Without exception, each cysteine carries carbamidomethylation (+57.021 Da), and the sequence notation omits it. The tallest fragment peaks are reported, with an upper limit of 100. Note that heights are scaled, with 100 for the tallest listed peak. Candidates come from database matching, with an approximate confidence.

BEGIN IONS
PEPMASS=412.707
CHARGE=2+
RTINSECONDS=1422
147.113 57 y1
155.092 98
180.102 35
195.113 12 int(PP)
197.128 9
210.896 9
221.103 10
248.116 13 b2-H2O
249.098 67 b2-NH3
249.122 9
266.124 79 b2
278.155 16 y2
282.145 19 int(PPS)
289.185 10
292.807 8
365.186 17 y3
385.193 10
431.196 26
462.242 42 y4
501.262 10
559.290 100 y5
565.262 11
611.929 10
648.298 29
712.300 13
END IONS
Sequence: HQPPSMK
Match confidence: high
PTMs: none | Monoisotopic mass: 823.4011 Da | Explained intensity: 59% | Cleavages seen: 5 of 6 | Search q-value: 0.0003

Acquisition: This sample is of Rattus norvegicus origin. Sample conditions: strain: Sprague-Dawley; material: liver; treatment: disulfiram; dose: 100 mg/kg body weight; medium: standard diet; time: 12 weeks. The peptides result from digestion with trypsin. The instrument in this experiment was Q Exactive; ions were fragmented by HCD.